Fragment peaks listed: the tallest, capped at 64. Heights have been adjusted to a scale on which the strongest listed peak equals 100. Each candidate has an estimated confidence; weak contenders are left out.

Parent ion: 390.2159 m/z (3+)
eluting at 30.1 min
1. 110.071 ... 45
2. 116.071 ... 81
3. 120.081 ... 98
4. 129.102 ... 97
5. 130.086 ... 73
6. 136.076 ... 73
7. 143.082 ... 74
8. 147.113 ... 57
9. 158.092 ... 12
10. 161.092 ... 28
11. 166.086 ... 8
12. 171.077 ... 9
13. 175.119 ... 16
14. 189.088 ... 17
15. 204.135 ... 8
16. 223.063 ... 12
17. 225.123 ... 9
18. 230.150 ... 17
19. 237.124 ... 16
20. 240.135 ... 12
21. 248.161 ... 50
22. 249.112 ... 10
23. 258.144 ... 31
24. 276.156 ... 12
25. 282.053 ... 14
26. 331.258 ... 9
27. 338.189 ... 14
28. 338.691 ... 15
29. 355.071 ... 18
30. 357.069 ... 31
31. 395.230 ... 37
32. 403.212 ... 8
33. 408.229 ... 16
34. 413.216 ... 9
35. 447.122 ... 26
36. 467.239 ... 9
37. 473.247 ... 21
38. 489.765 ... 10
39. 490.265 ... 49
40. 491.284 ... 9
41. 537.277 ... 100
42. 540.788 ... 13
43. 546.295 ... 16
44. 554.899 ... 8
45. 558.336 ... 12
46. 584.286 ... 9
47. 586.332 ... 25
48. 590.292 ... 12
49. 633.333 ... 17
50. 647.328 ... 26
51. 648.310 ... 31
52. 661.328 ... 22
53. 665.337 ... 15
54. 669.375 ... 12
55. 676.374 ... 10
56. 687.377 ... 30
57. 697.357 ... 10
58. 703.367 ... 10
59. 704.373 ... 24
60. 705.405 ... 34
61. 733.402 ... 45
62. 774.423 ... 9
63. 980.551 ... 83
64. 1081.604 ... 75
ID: STTRSGAIFTK 0.99
Precursor mass error: +0.9 ppm | Bonds covered: 7 of 10 | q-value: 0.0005 | Neutral mass: 1167.626 Da
Peak annotations:
imm. F	120.081
y1-H2O	129.102
y9	980.551
y2-NH3^2	116.071
y10	1081.604
y1-NH3	130.086
y1	147.113
y2	248.161
y3	395.230
a2	161.092
b7	661.328
a7	633.333
y2-H2O	230.150
b2	189.088
b6	590.292
b2-H2O	171.077
y4-NH3	491.284

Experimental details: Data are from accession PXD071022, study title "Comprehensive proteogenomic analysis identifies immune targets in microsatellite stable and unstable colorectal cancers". The origin of the sample is Homo sapiens. Conditions of this sample: material: primary tumor tissue (colon); clinical group: gastrointestinal stromal tumor; extract: HLA class I peptides (W6/32 immunoprecipitation). No digest: the peptides were measured without adding a protease. Tandem mass spectra were obtained on Orbitrap Ascend.